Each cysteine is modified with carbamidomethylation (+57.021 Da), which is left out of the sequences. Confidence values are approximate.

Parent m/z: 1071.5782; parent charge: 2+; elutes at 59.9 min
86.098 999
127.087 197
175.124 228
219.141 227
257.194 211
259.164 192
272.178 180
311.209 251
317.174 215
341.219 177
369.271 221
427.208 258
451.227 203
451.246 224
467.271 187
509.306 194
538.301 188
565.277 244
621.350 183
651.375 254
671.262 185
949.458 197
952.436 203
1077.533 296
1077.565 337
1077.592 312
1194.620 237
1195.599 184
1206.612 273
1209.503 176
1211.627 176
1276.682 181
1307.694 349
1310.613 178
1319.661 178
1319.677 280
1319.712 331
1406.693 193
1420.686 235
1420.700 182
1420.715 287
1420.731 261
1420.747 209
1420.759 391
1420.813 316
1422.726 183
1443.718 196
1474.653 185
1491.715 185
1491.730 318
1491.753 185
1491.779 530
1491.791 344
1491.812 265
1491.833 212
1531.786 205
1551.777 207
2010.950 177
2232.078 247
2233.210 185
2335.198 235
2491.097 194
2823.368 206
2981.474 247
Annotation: y5 = 565.277, y11 = 1077.565, y12 = 1206.612, y13 = 1319.712, y14 = 1420.747, y15 = 1491.779, b7 = 538.301, b8 = 651.375, imm L/I = 86.098
Possible peptides:
1. AAGPAGLLATLEASGALLASMTR (prob. 0.90)
Calculated monoisotopic mass: 2141.1514 Da
Mass error: -4.5 ppm
Share of listed intensity explained: 21%
Cleavages seen: 7 of 22
Precursor neutral mass: 2141.142 Da
Order not fixed by the main ion series: A1-L7, A13-L18, A19-R23

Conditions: Taxon: Streptomyces globisporus. Sample details: material: mycelium; setting: rhizosphere isolate of wild medicinal plants; medium: ISP-4 broth; time: 3 days growth; extract: intracellular proteins, tryptic digest. Digested with trypsin. Spectra were acquired on TripleTOF 5600.